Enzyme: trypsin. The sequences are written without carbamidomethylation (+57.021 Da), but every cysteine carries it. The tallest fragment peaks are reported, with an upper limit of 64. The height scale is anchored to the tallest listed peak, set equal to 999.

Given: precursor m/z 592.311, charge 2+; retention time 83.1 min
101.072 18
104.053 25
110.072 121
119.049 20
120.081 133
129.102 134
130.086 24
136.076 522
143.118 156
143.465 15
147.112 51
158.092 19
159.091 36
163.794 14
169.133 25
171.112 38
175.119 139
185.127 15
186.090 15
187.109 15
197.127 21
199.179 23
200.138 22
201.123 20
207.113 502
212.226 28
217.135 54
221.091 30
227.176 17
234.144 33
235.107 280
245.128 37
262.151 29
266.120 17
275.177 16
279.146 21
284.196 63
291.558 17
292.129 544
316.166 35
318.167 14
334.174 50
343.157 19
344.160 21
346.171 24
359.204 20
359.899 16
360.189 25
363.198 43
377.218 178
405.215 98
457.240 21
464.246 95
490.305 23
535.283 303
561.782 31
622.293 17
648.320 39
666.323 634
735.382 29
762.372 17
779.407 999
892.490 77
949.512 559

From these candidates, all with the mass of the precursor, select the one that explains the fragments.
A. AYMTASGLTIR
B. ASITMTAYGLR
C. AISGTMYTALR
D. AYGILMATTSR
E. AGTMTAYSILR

D

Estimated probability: 0.99
Interpreted peaks: y1 = 175.119, y2 = 262.151, y3 = 363.198, y4 = 464.246, y5 = 535.283, y6 = 666.323, y7 = 779.407, y8 = 892.490, y9 = 949.512, b2 = 235.107, b3 = 292.129, b4 = 405.215, y1-NH3 = 158.092, y3-NH3 = 346.171, a2 = 207.113, a4 = 377.218, internal-GI-CO = 143.118, internal-GI = 171.112, internal-IL-CO = 199.179, internal-YG = 221.091, internal-IL = 227.176, internal-GIL = 284.196, internal-LMA = 316.166, internal-YGI = 334.174, immonium M = 104.053, immonium Y = 136.076